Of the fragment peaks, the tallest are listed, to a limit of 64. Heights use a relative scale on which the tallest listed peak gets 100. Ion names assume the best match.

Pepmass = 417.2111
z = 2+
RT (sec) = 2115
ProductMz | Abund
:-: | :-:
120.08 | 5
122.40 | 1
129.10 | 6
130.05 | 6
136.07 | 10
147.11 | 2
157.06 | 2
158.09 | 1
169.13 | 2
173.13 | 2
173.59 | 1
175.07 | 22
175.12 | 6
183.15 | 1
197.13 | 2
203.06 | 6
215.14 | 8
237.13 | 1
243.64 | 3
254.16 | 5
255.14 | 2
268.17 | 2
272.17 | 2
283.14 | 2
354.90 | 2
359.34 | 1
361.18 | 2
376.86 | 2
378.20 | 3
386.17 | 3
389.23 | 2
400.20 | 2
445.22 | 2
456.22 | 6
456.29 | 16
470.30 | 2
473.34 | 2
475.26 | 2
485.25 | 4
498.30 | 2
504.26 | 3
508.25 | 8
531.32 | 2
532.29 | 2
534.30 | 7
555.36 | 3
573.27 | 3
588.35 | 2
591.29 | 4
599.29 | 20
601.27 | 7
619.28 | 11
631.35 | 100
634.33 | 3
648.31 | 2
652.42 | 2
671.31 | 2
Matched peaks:
136.07,imm Y
175.07,a2
197.13,y2-H2O
203.06,b2
215.14,y2
254.16,internal PR
378.20,y3
456.22,b4
534.30,y4
591.29,a5
601.27,b5-H2O
619.28,b5
631.35,y5
Sequence: DSPRYPV
Probability correct: 0.90
Modified residues: none | Chemical formula: C37H56N10O12 | Calculated mass: 832.4079 Da | Share of listed intensity explained: 57% | Bond coverage: 4 of 6 | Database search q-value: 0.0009 | Protein: Eosinophil cationic protein (RNASE3, P12724) | Location: 145-151 | Precursor neutral mass: 832.408 Da

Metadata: The sample under study is from Homo sapiens. The sample: material: kidney matrix stone; clinical group: nephrolithiasis; extract: guanidine HCl/EDTA protein extract, tryptic digest. Digested with trypsin. Analysis was carried out on Orbitrap Fusion.